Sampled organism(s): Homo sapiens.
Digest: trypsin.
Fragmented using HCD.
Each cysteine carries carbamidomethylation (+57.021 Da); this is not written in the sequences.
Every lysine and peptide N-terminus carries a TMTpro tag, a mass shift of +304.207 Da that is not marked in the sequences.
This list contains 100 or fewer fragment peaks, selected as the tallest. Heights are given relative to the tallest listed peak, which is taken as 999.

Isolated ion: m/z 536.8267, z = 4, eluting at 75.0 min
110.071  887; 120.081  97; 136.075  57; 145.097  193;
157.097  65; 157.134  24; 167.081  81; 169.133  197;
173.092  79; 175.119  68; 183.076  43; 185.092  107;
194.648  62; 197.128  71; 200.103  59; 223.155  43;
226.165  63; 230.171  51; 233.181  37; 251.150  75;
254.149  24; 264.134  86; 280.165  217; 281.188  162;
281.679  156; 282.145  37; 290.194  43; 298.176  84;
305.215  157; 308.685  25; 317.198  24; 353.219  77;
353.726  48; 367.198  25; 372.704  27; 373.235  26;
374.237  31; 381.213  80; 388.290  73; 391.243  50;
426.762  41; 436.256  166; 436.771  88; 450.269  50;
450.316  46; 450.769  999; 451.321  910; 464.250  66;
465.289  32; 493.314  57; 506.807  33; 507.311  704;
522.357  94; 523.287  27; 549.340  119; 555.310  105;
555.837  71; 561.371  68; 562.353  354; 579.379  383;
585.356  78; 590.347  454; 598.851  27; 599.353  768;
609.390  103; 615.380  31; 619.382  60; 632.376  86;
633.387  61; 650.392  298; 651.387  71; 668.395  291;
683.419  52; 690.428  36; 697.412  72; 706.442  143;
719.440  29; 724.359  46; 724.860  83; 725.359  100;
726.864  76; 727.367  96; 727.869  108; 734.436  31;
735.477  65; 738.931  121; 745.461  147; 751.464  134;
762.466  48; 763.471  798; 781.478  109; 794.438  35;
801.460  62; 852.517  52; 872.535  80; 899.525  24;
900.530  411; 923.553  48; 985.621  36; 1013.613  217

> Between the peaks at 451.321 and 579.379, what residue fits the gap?
The gap comes to 128.058. The residue that fits is glutamine (Q), residue mass 128.059.

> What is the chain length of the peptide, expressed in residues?
Its length is 14 residues.

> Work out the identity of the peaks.
451.321 y1+ +K | 226.165 y1++ | 579.379 y2+ +Q | 290.194 y2++ | 751.464 y4+ +TA | 436.256 b1+ +M | 549.340 b2+ +I | 650.392 b3+ +T | 763.471 b4+ +I | 900.530 b5+ +H | 450.769 b5++ | 1013.613 b6+ +L | 507.311 b6++ | 555.837 b7++ +P | 599.353 b8++ +S | 697.412 b10++ +PV | 561.371 y2-H2O+ | 562.353 y2-NH3+ | 281.679 y2-NH3++ | 633.387 y3-NH3+ | 317.198 y3-NH3++ | 734.436 y4-NH3+ | 465.289 y6-H2O++ | 632.376 b3-H2O+ | 745.461 b4-H2O+ | 590.347 b8-H2O++ | 738.931 b11-H2O++ | 735.477 a4+ | 872.535 a5+ | 985.621 a6+ | 145.097 internal TA-CO | 157.097 internal PS-CO | 167.081 internal PS-H2O | 169.133 internal PV-CO | 173.092 internal TA | 185.092 internal PS | 197.128 internal PV | 200.103 internal AQ | 223.155 internal IH-CO | 251.150 internal IH | 264.134 internal PSP-H2O | 280.165 internal LPS-H2O | 282.145 internal PSP | 298.176 internal LPS | 381.213 internal PSPV | 110.071 imm(H) | 305.215 intact tag

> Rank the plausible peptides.
MITIHLPSPVTAQK - almost certain